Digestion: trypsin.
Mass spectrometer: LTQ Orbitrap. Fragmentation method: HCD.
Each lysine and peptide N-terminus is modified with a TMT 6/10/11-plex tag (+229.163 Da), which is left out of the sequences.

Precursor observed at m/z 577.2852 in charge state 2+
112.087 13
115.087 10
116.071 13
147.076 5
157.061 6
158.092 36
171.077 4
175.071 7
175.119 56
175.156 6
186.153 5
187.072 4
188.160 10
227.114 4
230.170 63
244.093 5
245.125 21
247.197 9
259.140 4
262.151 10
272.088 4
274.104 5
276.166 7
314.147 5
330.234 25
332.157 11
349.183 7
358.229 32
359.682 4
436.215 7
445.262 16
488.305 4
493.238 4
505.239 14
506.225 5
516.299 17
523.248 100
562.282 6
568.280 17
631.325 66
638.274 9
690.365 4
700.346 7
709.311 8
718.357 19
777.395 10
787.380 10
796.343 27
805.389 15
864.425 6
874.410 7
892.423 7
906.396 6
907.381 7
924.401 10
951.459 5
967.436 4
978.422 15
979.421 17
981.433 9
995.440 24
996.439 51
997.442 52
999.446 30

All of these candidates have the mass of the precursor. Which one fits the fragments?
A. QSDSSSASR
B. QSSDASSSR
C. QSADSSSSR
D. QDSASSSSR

Answer: C
Looking at matched b and y ions, we get 7 for A, 11 for B, 15 for C and 11 for D.

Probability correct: 0.99
Annotated peaks:
m/z 523.25: y5
m/z 631.33: b4
m/z 230.17: tag ion
m/z 175.12: y1
m/z 158.09: y1-NH3
m/z 358.23: b1
m/z 796.34: y8
m/z 330.23: a1
m/z 245.13: y2-NH3
m/z 718.36: b5
m/z 568.28: precursor-H2O^2+
m/z 516.30: b3
m/z 445.26: b2
m/z 805.39: b6
m/z 505.24: y5-H2O
m/z 112.09: R-NH3 immonium
m/z 332.16: y3-NH3
m/z 262.15: y2
m/z 777.40: a6
m/z 787.38: b6-H2O
m/z 638.27: y6
m/z 709.31: y7
m/z 892.42: b7
m/z 349.18: y3
m/z 874.41: b7-H2O
m/z 175.07: int SS
m/z 436.22: y4
m/z 700.35: b5-H2O
m/z 157.06: int SS-H2O
m/z 864.43: a7
m/z 506.23: y5-NH3
m/z 147.08: int SS-CO
m/z 274.10: int SAD
m/z 690.37: a5
m/z 187.07: int AD
m/z 488.31: a3